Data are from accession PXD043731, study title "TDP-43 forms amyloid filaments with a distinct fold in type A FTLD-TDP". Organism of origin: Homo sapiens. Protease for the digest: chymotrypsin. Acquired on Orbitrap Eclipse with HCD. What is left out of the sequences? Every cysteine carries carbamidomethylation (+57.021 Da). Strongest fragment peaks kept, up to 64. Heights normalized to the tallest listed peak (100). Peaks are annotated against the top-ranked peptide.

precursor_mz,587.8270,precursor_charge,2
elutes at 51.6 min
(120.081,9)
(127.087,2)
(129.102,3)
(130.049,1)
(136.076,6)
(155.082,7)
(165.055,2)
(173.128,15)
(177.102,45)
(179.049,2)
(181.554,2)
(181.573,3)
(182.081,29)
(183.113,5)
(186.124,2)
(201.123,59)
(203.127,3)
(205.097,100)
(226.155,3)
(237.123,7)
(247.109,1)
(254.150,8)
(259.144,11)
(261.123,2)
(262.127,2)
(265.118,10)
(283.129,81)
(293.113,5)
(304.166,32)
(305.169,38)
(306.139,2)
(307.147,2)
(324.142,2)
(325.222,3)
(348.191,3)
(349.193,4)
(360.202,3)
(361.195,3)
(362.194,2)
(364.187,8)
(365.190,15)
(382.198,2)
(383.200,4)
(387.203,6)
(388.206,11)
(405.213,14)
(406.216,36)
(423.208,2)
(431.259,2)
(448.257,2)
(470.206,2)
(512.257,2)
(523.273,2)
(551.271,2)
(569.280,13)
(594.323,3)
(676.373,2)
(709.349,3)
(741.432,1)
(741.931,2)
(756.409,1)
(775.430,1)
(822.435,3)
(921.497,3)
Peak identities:
a2: 127.087
y1-NH3: 130.049
Imm-Y: 136.076
b2: 155.082
a3: 226.155
b3: 254.150
y4: 431.259
y5: 594.323
y6: 709.349
y7: 822.435
y8: 921.497
Call: GPVVIDYGKVQ (confidence 0.70)
Neutral mass: 1173.639 Da